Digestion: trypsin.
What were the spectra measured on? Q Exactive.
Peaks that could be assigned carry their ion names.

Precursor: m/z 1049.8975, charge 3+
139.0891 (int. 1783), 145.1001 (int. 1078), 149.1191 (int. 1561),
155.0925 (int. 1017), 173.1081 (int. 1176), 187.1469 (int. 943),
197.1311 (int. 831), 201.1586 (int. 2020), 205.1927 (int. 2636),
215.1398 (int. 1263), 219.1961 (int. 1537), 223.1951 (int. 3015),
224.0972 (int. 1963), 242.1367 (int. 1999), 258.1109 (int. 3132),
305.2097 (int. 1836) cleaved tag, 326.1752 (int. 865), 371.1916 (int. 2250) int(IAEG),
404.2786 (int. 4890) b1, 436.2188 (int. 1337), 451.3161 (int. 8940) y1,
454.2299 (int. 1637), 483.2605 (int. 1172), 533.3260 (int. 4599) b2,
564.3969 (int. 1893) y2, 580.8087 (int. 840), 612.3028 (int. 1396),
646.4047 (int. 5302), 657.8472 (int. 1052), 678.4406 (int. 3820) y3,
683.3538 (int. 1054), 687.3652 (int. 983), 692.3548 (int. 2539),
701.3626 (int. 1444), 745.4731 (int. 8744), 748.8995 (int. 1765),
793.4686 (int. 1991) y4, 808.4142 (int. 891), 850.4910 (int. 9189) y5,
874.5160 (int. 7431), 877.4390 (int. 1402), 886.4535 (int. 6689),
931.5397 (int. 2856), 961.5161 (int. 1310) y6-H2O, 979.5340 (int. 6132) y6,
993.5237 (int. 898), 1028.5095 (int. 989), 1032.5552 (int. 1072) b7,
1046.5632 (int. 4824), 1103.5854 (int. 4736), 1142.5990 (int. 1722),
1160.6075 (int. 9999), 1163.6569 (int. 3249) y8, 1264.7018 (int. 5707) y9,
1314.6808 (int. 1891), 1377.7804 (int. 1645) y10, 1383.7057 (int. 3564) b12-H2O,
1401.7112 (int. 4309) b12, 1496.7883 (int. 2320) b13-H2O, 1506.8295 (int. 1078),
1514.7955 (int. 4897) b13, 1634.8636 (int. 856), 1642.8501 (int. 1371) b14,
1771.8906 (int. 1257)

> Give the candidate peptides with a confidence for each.
[iTRAQ8plex]-VEVVEGN[Deamidated]GGPGTIQQITIAEGDNIK[iTRAQ8plex] [0.90]